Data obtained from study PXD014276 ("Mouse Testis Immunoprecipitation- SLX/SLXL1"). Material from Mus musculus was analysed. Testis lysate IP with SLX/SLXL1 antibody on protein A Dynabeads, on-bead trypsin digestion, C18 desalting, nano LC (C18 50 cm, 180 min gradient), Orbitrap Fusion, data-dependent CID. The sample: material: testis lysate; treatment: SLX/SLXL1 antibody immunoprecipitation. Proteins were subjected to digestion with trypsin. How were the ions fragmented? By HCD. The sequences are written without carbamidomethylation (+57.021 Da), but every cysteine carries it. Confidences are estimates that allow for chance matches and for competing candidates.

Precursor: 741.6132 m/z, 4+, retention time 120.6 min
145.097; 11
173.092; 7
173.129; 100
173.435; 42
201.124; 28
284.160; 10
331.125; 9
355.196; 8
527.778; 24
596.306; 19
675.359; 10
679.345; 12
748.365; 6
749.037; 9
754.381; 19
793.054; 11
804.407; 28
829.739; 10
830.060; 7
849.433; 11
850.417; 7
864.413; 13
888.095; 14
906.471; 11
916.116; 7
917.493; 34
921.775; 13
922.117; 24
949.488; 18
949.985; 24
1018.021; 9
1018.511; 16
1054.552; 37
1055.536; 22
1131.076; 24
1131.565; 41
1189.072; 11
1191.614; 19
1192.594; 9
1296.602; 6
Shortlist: {"SLTASQDPEHSLTEYIHHLEMIQQR": "99%"}
Mods: none | Elemental formula: C127H199N37O43S | Share of listed intensity explained: 69% | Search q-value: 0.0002 | Residues the ladder does not order: S1-L2, S5-D7, P8-E9, S11-L12, T13-I16, M21-R25
Explained peaks: 145.10 is internal-TA-CO; 173.09 is internal-TA; 173.13 is a2+; 201.12 is b2+; 284.16 is b3-H2O+; 331.13 is internal-SQD; 355.20 is b4-H2O+; 527.78 is y8++; 596.31 is y9++; 675.36 is y5+; 754.38 is y18+++; 804.41 is y6+; 849.43 is y13++; 864.41 is y21+++; 888.10 is y22+++; 917.49 is y7+; 921.78 is y23+++; 922.12 is y23+++ 13C; 949.49 is y15++; 949.99 is y15++ 13C; 1018.02 is y16++; 1054.55 is y8+; 1131.08 is y18++; 1191.61 is y9+